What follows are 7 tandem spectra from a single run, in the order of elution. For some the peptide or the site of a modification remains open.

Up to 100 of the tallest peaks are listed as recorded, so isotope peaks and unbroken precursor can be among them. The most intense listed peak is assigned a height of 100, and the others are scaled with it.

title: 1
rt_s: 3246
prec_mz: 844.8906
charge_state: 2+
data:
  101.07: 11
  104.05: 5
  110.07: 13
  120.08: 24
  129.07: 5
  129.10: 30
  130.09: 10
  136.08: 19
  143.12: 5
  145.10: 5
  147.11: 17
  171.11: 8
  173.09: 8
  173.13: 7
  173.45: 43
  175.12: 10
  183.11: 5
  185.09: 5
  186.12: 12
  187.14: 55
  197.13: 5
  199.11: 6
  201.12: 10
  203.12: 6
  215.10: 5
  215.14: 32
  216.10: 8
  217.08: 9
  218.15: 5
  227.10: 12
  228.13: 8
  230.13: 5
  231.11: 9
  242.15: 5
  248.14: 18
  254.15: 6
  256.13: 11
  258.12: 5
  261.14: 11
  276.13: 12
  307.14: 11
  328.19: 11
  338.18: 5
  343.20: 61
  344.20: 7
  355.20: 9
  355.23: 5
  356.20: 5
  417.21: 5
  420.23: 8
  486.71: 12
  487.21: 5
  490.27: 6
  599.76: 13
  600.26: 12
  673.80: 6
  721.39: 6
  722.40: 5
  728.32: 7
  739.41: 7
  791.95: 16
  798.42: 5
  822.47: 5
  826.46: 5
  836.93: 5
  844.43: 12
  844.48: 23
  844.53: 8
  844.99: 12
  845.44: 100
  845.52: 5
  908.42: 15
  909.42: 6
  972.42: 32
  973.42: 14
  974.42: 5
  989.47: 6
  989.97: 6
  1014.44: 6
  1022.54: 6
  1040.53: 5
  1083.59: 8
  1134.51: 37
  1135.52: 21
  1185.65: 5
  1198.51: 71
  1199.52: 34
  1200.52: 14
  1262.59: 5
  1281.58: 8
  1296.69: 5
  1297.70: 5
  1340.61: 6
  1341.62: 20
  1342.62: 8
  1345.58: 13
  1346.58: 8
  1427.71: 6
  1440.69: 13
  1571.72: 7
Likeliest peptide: TIQFPEPM(ox)SYEMAK via the M+1 peak, fairly confident, 90%; else TIQFPEPMSYEM(ox)AK via the M+1 peak, doubtful, 5%
Same sequence; the site is what is uncertain.
Annotated peaks for the leading candidate:
mz,ion
147.11,y1
218.15,y2
728.32,y6
972.42,y8
486.71,y8(2+)
1198.51,y10
599.76,y10(2+)
1345.58,y11
215.14,b2
343.20,b3
490.27,b4
129.10,y1-H2O
130.09,y1-NH3
201.12,y2-NH3
908.42,y8-CH4SO
1134.51,y10-CH4SO
1281.58,y11-CH4SO
197.13,b2-H2O
187.14,a2
101.07,imm(Q)
104.05,imm(M)
120.08,imm(F)
136.08,imm(Y)
344.20,b3 M+1
487.21,y8(2+) M+1
600.26,y10(2+) M+1
909.42,y8-CH4SO M+1
973.42,y8 M+1
974.42,y8 M+2
1135.52,y10-CH4SO M+1
1199.52,y10 M+1
1200.52,y10 M+2
1346.58,y11 M+1

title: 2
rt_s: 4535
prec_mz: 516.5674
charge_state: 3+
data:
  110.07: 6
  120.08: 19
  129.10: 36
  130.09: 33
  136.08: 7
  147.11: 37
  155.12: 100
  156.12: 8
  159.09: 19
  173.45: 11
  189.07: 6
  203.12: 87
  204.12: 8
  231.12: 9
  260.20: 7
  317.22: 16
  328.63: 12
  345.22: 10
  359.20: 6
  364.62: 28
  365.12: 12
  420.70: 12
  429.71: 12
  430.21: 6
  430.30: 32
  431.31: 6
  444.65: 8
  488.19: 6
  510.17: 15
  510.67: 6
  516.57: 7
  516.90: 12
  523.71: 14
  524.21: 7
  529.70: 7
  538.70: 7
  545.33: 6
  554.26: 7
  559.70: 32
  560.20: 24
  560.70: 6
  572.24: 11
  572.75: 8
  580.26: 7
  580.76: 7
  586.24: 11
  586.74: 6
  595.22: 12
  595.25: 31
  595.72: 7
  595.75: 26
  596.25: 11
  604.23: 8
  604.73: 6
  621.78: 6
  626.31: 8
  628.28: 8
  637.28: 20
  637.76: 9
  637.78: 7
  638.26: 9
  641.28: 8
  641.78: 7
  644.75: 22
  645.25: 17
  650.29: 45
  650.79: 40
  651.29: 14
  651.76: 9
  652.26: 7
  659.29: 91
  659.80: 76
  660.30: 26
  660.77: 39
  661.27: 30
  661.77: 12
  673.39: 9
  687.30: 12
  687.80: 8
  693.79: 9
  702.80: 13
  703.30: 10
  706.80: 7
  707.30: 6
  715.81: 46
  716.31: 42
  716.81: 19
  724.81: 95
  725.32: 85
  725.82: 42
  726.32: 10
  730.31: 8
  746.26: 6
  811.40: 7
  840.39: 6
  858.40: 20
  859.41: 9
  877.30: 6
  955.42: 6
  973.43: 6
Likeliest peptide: VMGTWDFGADLGLK and a calcium ion in place of two protons (+37.947 Da), position not fixed by the fragments, fairly confident, 90%
Annotated peaks:
mz,ion
147.11,y1
260.20,y2
317.22,y3
430.30,y4
545.33,y5
673.39,y7
973.43,y9
580.26,y10(2+)
659.29,y12(2+)
724.81,y13(2+)
231.12,b2
129.10,y1-H2O
130.09,y1-NH3
955.42,y9-H2O
621.78,y11-H2O(2+)
650.29,y12-H2O(2+)
715.81,y13-H2O(2+)
203.12,a2
516.57,prec(3+)
189.07,int MG
120.08,imm(F)
159.09,imm(W)
204.12,a2 M+1
431.31,y4 M+1
516.90,prec(3+) M+1
580.76,y10(2+) M+1
650.79,y12-H2O(2+) M+1
651.29,y12-H2O(2+) M+2
659.80,y12(2+) M+1
660.30,y12(2+) M+2
716.31,y13-H2O(2+) M+1
716.81,y13-H2O(2+) M+2
725.32,y13(2+) M+1
725.82,y13(2+) M+2
726.32,y13(2+) M+3

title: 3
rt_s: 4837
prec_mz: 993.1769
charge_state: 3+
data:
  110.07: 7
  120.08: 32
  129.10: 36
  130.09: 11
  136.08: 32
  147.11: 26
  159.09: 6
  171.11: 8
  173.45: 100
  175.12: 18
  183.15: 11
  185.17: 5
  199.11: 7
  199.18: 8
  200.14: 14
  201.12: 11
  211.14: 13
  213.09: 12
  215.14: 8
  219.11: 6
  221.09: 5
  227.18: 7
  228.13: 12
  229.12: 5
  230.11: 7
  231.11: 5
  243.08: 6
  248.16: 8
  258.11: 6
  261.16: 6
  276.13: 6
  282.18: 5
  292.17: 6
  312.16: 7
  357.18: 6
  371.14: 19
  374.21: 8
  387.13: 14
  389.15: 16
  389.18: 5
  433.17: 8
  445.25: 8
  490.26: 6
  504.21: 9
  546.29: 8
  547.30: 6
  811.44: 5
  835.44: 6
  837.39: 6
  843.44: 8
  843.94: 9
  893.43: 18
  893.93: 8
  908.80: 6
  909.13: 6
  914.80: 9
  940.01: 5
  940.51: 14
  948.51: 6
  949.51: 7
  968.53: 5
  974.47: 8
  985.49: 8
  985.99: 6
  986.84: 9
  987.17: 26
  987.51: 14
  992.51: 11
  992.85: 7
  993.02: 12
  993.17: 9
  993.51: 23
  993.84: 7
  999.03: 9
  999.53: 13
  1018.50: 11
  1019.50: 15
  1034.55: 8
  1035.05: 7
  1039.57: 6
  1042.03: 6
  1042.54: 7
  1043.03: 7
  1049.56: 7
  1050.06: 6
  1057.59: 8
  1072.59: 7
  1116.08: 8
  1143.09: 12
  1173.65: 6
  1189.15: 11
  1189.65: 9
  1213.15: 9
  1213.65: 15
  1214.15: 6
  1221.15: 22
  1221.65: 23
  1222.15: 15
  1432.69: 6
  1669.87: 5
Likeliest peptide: EMQFPLYATPLPLGM(ox)IANKFDEHGLK via the M+1 peak, leaning, 65%; else EMQFPLYATP(ox)LPLGMIANKFDEHGLK via the M+1 peak, doubtful, 15%; else EMQFPLYATPLPLGMIANKFDEH(ox)GLK via the M+1 peak, doubtful, 5%
Same sequence; the site is what is uncertain.
Annotated peaks for the leading candidate:
mz,ion
147.11,y1
292.17,y5(2+)
843.44,y15(2+)
948.51,y17(2+)
999.03,y18(2+)
1034.55,y19(2+)
1116.08,y20(2+)
1221.15,y22(2+)
389.15,b3
129.10,y1-H2O
130.09,y1-NH3
811.44,y15-CH4SO(2+)
1189.15,y22-CH4SO(2+)
243.08,b2-H2O
371.14,b3-H2O
986.84,prec-H2O(3+)
987.17,prec-NH3(3+)
992.85,prec(3+)
374.21,int PLY
389.18,int GM(ox)IA
445.25,int PLYA
546.29,int PLYAT
110.07,imm(H)
120.08,imm(F)
136.08,imm(Y)
547.30,int PLYAT M+1
843.94,y15(2+) M+1
987.51,prec-NH3(3+) M+1
993.17,prec(3+) M+1
993.51,prec(3+) M+2
993.84,prec(3+) M+3
999.53,y18(2+) M+1
1035.05,y19(2+) M+1
1189.65,y22-CH4SO(2+) M+1
1221.65,y22(2+) M+1
1222.15,y22(2+) M+2

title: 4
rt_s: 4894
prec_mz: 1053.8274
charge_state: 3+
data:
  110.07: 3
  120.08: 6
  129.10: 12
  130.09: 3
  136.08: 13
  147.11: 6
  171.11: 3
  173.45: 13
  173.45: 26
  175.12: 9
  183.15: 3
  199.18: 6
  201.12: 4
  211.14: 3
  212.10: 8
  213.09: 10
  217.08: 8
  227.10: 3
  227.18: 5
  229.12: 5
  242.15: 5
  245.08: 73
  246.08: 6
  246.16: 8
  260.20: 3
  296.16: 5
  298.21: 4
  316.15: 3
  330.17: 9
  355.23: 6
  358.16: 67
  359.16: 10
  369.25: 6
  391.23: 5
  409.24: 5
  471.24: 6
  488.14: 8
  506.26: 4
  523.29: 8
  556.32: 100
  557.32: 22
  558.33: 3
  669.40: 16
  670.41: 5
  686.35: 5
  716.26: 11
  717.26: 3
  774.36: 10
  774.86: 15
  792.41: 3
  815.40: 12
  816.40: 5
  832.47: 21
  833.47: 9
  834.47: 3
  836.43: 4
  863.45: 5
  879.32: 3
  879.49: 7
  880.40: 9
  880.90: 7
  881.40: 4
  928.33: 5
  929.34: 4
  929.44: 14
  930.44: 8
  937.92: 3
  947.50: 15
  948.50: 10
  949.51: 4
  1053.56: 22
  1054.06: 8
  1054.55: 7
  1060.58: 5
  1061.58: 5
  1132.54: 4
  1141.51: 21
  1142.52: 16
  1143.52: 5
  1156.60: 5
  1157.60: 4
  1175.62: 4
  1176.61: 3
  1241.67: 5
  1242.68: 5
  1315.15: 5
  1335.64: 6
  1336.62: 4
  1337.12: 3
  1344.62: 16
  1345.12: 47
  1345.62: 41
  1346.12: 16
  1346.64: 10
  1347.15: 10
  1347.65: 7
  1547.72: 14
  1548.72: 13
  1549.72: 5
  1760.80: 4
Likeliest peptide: DEILPPTINYENPDPDC(cam)DLDYIPNVAR via the M+1 peak, confident, 98%
Annotated peaks:
mz,ion
175.12,y1
246.16,y2
556.32,y5
669.40,y6
832.47,y7
947.50,y8
1060.58,y9
1335.64,y11
1547.72,y13
774.36,y13(2+)
880.40,y15(2+)
1344.62,y23(2+)
245.08,b2
358.16,b3
471.24,b4
879.49,b8
1156.60,b10
217.08,a2
330.17,a3
171.11,int VA
183.15,int LP-CO
199.18,int IL-CO
201.12,int DL-CO
211.14,int LP
212.10,int NP
213.09,int PD
227.18,int IL
229.12,int DL
296.16,int PPT
409.24,int LPPT
488.14,int DPDC(cam)
523.29,int PPTIN
686.35,int PPTINY
716.26,int PDC(cam)DLD
136.08,imm(Y)
246.08,b2 M+1
359.16,b3 M+1
557.32,y5 M+1
558.33,y5 M+2
670.41,y6 M+1
717.26,int PDC(cam)DLD M+1
774.86,y13(2+) M+1
833.47,y7 M+1
834.47,y7 M+2
880.90,y15(2+) M+1
881.40,y15(2+) M+2
948.50,y8 M+1
949.51,y8 M+2
1061.58,y9 M+1
1157.60,b10 M+1
1345.12,y23(2+) M+1
1345.62,y23(2+) M+2
1346.12,y23(2+) M+3
1548.72,y13 M+1
1549.72,y13 M+2

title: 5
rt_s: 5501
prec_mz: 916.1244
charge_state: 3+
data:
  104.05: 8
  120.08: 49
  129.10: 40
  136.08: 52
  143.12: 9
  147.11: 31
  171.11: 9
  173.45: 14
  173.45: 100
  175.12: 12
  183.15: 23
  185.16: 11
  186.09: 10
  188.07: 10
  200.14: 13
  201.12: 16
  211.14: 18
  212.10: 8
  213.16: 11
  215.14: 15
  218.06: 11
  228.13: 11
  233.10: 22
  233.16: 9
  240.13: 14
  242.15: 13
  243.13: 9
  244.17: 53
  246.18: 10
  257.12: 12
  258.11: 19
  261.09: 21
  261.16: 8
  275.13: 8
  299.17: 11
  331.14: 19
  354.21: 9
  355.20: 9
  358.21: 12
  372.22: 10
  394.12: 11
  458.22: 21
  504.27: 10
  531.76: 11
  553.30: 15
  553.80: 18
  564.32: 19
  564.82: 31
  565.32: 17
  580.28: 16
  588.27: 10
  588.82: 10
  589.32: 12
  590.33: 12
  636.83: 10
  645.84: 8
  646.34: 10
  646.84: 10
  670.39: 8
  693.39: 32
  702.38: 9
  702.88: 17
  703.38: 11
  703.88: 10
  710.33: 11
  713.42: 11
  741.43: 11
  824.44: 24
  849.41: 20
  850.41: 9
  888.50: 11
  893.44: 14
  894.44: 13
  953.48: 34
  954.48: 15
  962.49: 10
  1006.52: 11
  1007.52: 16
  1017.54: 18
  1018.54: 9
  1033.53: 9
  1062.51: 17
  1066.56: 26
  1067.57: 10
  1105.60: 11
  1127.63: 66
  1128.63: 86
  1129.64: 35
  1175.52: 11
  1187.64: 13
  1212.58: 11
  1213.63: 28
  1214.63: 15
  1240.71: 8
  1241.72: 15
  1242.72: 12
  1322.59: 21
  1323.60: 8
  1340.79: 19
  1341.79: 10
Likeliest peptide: MEPYVAHSIM(ox)FPLFLEMGNYIVK via the M+1 peak, leaning, 80%; else MEPYVAH(ox)SIMFPLFLEMGNYIVK via the M+1 peak, doubtful, 15%
Same sequence; the site is what is uncertain.
Annotated peaks for the leading candidate:
mz,ion
147.11,y1
246.18,y2
693.39,y6
824.44,y7
953.48,y8
1066.56,y9
1213.63,y10
261.09,b2
1175.52,b10
588.27,b10(2+)
1322.59,b11
710.33,b12(2+)
129.10,y1-H2O
233.10,a2
358.21,int FPL
104.05,imm(M)
120.08,imm(F)
136.08,imm(Y)
954.48,y8 M+1
1067.57,y9 M+1
1214.63,y10 M+1
1323.60,b11 M+1

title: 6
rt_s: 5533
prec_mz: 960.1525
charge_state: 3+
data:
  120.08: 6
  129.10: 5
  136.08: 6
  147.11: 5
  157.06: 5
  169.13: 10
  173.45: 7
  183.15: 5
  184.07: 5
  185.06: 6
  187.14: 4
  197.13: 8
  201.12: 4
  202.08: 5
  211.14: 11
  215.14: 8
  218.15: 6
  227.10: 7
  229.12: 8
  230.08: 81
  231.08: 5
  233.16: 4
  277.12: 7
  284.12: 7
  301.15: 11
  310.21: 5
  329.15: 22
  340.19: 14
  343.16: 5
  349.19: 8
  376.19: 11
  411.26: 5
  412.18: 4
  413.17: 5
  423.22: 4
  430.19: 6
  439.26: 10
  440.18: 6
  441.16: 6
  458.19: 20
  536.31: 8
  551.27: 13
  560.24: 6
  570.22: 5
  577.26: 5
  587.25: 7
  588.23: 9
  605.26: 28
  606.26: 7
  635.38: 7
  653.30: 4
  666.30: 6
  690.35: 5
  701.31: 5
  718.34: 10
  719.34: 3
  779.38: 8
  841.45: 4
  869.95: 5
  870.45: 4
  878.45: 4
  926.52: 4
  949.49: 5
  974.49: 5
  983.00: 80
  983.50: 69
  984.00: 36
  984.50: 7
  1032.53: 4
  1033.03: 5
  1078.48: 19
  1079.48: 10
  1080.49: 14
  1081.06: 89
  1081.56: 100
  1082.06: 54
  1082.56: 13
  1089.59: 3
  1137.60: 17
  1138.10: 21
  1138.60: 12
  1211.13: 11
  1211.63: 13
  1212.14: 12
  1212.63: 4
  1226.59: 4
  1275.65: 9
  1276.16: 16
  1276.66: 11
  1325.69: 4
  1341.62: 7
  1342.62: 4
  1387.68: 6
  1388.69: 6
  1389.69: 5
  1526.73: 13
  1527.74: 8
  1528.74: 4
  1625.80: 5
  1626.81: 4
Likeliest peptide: NN(deam)VEFIPVPELVGKDNYAVLDAMMAK, tentative, 60%; else N(deam)NVEFIPVPELVGKDNYAVLDAMMAK, doubtful, 35%
Same sequence; the site is what is uncertain.
Annotated peaks for the leading candidate:
mz,ion
147.11,y1
218.15,y2
349.19,y3
551.27,y5
666.30,y6
779.38,y7
878.45,y8
949.49,y9
1226.59,y11
1341.62,y12
1526.73,y14
1625.80,y15
869.95,y16(2+)
983.00,y18(2+)
1032.53,y19(2+)
1081.06,y20(2+)
1137.60,y21(2+)
1211.13,y22(2+)
1275.65,y23(2+)
230.08,b2
329.15,b3
458.19,b4
605.26,b5
718.34,b6
129.10,y1-H2O
201.12,y2-NH3
974.49,y18-NH3(2+)
440.18,b4-H2O
441.16,b4-NH3
587.25,b5-H2O
588.23,b5-NH3
701.31,b6-NH3
202.08,a2
301.15,a3
430.19,a4
577.26,a5
690.35,a6
169.13,int PV-CO
183.15,int IP-CO
197.13,int PV
211.14,int IP
227.10,int PE
229.12,int VE
277.12,int EF
310.21,int IPV
340.19,int PEL
376.19,int VEF
423.22,int PVPE
439.26,int VPEL
536.31,int PVPEL
635.38,int PVPELV
120.08,imm(F)
136.08,imm(Y)
231.08,b2 M+1
606.26,b5 M+1
719.34,b6 M+1
870.45,y16(2+) M+1
983.50,y18(2+) M+1
984.00,y18(2+) M+2
984.50,y18(2+) M+3
1033.03,y19(2+) M+1
1081.56,y20(2+) M+1
1082.06,y20(2+) M+2
1082.56,y20(2+) M+3
1138.10,y21(2+) M+1
1138.60,y21(2+) M+2
1211.63,y22(2+) M+1
1212.14,y22(2+) M+2
1212.63,y22(2+) M+3
1276.16,y23(2+) M+1
1276.66,y23(2+) M+2
1342.62,y12 M+1
1527.74,y14 M+1
1528.74,y14 M+2
1626.81,y15 M+1

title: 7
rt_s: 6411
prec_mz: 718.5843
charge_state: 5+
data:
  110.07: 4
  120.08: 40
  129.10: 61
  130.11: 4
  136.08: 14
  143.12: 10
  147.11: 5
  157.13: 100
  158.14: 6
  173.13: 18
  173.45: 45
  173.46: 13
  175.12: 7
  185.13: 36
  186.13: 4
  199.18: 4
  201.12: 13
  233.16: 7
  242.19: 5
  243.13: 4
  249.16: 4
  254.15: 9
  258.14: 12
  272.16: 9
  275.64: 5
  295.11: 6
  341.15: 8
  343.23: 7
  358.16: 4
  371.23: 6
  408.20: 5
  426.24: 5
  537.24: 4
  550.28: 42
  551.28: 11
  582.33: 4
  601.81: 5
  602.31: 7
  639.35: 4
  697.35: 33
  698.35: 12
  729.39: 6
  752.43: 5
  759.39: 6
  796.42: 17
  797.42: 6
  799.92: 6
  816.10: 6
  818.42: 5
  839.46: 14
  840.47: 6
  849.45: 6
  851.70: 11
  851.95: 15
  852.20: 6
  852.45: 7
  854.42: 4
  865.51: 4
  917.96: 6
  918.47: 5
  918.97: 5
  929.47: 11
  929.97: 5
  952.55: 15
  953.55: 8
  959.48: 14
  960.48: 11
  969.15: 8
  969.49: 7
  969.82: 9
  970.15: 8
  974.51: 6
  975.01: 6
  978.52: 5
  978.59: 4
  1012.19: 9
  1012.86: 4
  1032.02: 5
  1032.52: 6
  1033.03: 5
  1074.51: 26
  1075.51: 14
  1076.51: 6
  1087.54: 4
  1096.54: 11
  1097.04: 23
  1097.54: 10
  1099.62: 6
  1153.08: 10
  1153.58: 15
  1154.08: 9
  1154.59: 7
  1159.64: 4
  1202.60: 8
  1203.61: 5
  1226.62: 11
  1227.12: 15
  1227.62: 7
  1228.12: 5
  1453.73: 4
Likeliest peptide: AISLGIKPENIFIEDLKEEFVKDYVFPMFR via the M+1 peak, confident, 99%
Annotated peaks:
mz,ion
175.12,y1
550.28,y4
275.64,y4(2+)
697.35,y5
796.42,y6
959.48,y7
1074.51,y8
1202.60,y9
601.81,y9(2+)
917.96,y14(2+)
974.51,y15(2+)
1032.02,y16(2+)
1096.54,y17(2+)
1153.08,y18(2+)
1226.62,y19(2+)
969.15,y23(3+)
185.13,b2
272.16,b3
1087.54,y17-H2O(2+)
254.15,b3-H2O
157.13,a2
173.13,int IS-CO
201.12,int IS
242.19,int IK
243.13,int IE
258.14,int KE
341.15,int PEN
358.16,int IED
371.23,int LKE
120.08,imm(F)
136.08,imm(Y)
158.14,a2 M+1
186.13,b2 M+1
551.28,y4 M+1
602.31,y9(2+) M+1
698.35,y5 M+1
797.42,y6 M+1
918.47,y14(2+) M+1
918.97,y14(2+) M+2
960.48,y7 M+1
969.49,y23(3+) M+1
969.82,y23(3+) M+2
970.15,y23(3+) M+3
975.01,y15(2+) M+1
1032.52,y16(2+) M+1
1033.03,y16(2+) M+2
1075.51,y8 M+1
1076.51,y8 M+2
1097.04,y17(2+) M+1
1097.54,y17(2+) M+2
1153.58,y18(2+) M+1
1154.08,y18(2+) M+2
1154.59,y18(2+) M+3
1203.61,y9 M+1
1227.12,y19(2+) M+1
1227.62,y19(2+) M+2
1228.12,y19(2+) M+3

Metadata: Species in the dataset: Sulfurospirillum multivorans and Sulfurospirillum cavolei NBRC 109482. Sample conditions: material: cells; extract: crude extract, short SDS gel cleanup. Protease for the digest: trypsin. Data were collected with HCD fragmentation on Orbitrap Fusion.